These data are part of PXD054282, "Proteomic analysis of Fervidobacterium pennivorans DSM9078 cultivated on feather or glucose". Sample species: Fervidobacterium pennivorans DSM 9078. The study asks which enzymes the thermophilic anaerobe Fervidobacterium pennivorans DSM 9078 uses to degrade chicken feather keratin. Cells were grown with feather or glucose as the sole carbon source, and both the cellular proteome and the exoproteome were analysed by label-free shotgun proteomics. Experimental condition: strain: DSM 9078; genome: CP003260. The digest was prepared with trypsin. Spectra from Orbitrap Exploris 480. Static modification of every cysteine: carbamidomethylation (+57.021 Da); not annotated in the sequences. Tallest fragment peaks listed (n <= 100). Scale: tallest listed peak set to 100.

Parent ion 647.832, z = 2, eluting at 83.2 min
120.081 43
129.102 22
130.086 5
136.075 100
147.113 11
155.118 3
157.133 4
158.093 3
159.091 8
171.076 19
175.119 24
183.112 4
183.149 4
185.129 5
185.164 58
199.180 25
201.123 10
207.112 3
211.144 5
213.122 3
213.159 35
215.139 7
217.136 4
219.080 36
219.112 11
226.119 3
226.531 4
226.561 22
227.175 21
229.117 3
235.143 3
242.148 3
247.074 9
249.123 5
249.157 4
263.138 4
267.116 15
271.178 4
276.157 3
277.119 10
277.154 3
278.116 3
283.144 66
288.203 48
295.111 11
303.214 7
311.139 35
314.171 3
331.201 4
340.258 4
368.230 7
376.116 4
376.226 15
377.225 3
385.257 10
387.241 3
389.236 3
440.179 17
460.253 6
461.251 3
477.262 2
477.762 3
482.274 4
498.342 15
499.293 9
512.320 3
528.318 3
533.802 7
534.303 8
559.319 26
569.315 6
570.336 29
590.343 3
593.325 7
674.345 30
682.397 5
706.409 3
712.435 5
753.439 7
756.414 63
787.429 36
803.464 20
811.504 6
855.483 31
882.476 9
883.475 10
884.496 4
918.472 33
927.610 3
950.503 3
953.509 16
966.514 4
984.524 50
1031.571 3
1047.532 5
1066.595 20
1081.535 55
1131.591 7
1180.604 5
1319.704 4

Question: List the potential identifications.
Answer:
* YFEVWANPLR, almost certain, 99%

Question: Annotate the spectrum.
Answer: Imm-Y = 136.075 | a2+ = 283.144 | y6+ = 756.414 | y8+ = 984.524 | y2+ = 288.203 | Imm-F = 120.081 | b2+ = 311.139 | y7+ = 855.483 | y5+ = 570.336 | y1+ = 175.119 | b3+ = 440.179 | y3+ = 385.257 | int(FE) = 277.119 | int(EV-CO) = 201.123 | y4+ = 499.293 | Imm-W = 159.091 | y3-NH3+ = 368.230 | y9+ = 1131.591 | int(PL) = 211.144 | int(FE-CO) = 249.123 | y8-H2O+ = 966.514 | int(PL-CO) = 183.149 | y2-NH3+ = 271.178 | y4-NH3+ = 482.274 | int(EV) = 229.117 | y1-NH3+ = 158.093

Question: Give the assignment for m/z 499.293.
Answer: The signal at m/z 499.293 is annotated y4+: the last 4 residues (NPLR), charge 1+.

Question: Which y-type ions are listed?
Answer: y1, y2, y3, y4, y5, y6, y7, y8 and y9.

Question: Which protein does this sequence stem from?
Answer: histidine kinase (Ferpe_1664, H9UDX9), residues 304 to 313.

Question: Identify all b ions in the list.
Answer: b2 and b3.